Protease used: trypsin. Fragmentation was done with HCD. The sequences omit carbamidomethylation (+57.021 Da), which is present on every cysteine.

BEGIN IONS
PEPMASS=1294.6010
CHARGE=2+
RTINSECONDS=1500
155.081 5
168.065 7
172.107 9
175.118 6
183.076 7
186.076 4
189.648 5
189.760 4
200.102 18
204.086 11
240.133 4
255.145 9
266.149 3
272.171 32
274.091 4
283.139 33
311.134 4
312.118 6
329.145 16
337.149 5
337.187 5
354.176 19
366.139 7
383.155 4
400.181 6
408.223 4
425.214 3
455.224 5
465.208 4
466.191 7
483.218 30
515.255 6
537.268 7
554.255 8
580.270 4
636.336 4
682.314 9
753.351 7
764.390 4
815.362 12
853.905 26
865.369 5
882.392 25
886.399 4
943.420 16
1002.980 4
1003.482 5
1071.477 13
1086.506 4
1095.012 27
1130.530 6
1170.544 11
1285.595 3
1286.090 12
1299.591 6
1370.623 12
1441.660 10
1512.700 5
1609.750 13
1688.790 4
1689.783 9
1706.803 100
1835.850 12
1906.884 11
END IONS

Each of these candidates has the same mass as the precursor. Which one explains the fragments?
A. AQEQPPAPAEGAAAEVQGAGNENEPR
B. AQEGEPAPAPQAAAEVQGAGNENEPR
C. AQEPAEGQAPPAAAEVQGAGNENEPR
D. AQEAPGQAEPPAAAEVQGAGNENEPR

Choice D (AQEAPGQAEPPAAAEVQGAGNENEPR). Matching the b and y ions to the spectrum gives 16 for A, 15 for B, 19 for C and 26 for D.

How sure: very high, 99%
Fragment ions: 175.118 y1; 272.171 y2; 515.255 y4; 815.362 y7; 886.399 y8; 943.420 y9; 1071.477 y10; 1170.544 y11; 1299.591 y12; 1370.623 y13; 1441.660 y14; 1512.700 y15; 1609.750 y16; 1706.803 y17; 853.905 y17^2; 1835.850 y18; 1906.884 y19; 1095.012 y22^2; 1130.530 y23^2; 200.102 b2; 329.145 b3; 400.181 b4; 554.255 b6; 682.314 b7; 753.351 b8; 882.392 b9; 255.145 y2-NH3; 1688.790 y17-H2O; 1689.783 y17-NH3; 1086.506 y22-NH3^2; 183.076 b2-NH3; 311.134 b3-H2O; 312.118 b3-NH3; 383.155 b4-NH3; 865.369 b9-NH3; 172.107 a2; 1285.595 precursor-H2O^2; 1286.090 precursor-NH3^2; 155.081 int(PG); 240.133 int(PAA); 266.149 int(PPA); 283.139 int(PGQ); 337.187 int(PPAA); 354.176 int(APGQ); 408.223 int(PPAAA); 483.218 int(PGQAE); 537.268 int(PPAAAE); 580.270 int(PGQAEP)